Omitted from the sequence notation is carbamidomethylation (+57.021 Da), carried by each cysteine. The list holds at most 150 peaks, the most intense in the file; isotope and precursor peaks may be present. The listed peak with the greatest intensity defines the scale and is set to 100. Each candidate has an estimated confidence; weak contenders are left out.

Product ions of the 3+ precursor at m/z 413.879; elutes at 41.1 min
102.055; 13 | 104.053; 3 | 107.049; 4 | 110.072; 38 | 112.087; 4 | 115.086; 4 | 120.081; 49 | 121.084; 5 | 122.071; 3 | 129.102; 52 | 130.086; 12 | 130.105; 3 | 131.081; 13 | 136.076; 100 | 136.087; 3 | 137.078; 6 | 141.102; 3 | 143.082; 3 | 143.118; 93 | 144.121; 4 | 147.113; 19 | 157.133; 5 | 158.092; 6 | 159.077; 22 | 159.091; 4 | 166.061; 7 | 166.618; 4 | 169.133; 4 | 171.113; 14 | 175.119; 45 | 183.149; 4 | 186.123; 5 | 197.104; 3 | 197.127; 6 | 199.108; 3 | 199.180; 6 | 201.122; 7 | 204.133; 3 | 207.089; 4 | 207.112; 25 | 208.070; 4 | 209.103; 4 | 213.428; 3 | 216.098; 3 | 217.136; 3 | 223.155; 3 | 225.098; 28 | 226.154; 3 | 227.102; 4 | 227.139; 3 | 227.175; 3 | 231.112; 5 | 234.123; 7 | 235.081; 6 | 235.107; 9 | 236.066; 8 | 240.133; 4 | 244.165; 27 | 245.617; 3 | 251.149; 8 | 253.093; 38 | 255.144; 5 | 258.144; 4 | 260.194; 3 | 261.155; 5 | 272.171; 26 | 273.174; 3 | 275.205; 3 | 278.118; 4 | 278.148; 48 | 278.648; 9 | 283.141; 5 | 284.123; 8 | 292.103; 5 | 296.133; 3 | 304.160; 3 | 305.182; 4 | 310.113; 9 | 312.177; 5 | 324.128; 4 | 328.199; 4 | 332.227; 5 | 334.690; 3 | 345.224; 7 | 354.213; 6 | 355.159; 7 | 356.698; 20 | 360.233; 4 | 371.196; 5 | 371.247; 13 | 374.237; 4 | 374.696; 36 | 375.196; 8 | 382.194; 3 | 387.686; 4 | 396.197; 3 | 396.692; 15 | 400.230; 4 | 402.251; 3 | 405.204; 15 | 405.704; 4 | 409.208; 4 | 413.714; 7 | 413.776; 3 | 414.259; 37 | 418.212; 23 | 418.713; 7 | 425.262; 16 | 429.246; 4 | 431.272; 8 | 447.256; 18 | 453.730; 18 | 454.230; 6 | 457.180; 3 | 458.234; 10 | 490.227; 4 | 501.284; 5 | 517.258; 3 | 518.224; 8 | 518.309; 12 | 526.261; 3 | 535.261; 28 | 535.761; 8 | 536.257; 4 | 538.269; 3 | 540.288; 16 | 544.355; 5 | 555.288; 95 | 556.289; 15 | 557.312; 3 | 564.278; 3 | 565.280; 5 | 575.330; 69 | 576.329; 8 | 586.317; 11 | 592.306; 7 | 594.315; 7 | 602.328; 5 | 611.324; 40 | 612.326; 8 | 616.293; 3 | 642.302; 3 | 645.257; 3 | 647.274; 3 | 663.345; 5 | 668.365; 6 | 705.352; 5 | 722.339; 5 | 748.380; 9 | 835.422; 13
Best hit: GLYASHADLHR
ID confidence: confident, 99%
Modified residues: none; Share of listed intensity explained: 33%; Measured neutral mass: 1238.615 Da; Order not shown by the fragments: G1-L2
Fragment assignments:
110.072,immonium H
112.087,immonium R-NH3
136.076,immonium Y
137.078,immonium Y M+1
143.118,a2
144.121,a2 M+1
158.092,y1-NH3
171.113,b2
175.119,y1
296.133,internal ASH
312.177,y2
324.128,internal HAD
374.696,y6++
375.196,y6++ M+1
409.208,y7-H2O++
418.212,y7++
418.713,y7++ M+1
425.262,y3
453.730,y8++
454.230,y8++ M+1
526.261,y9-H2O++
535.261,y9++
535.761,y9++ M+1
540.288,y4
611.324,y5
612.326,y5 M+1
748.380,y6
835.422,y7

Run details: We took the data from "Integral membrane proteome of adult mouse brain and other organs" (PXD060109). This sample is of Mus musculus origin. The sample: genotype: wild type; material: kidney; extract: integral membrane fraction (carbonate-extracted); time: adult. The proteins underwent trypsin digestion.